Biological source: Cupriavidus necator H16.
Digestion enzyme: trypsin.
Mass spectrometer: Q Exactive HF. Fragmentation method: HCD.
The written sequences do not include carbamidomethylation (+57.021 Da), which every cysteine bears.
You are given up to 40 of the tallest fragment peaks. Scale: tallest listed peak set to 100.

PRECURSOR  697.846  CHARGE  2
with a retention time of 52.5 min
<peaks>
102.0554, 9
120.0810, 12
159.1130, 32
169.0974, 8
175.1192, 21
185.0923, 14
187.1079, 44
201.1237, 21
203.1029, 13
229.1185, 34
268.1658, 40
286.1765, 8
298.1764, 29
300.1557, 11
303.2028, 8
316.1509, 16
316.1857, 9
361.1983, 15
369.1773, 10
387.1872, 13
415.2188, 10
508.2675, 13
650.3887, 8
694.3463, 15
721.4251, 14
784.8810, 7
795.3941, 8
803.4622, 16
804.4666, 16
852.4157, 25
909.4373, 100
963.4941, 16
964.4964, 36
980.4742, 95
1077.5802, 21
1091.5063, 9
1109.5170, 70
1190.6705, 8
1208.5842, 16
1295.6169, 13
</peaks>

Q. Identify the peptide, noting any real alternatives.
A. VSVEAGGTWFWR
Match confidence: 0.99

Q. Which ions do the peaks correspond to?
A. 102.0554 -> imm E | 120.0810 -> imm F | 159.1130 -> a2 | 169.0974 -> b2-H2O | 175.1192 -> y1 | 187.1079 -> b2 | 201.1237 -> internal-VE-CO | 229.1185 -> internal-VE | 268.1658 -> b3-H2O | 286.1765 -> b3 | 300.1557 -> internal-VEA | 316.1509 -> internal-SVE | 361.1983 -> y2 | 387.1872 -> internal-SVEA | 415.2188 -> b4 | 508.2675 -> y3 | 694.3463 -> y4 | 795.3941 -> y5 | 852.4157 -> y6 | 909.4373 -> y7 | 980.4742 -> y8 | 1091.5063 -> y9-H2O | 1109.5170 -> y9 | 1208.5842 -> y10 | 1295.6169 -> y11

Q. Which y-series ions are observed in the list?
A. y1, y2, y3, y4, y5, y6, y7, y8, y9, y10 and y11.

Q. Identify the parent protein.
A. Transketolase, chromosomal (cbbTC, P21725), residues 613 to 624.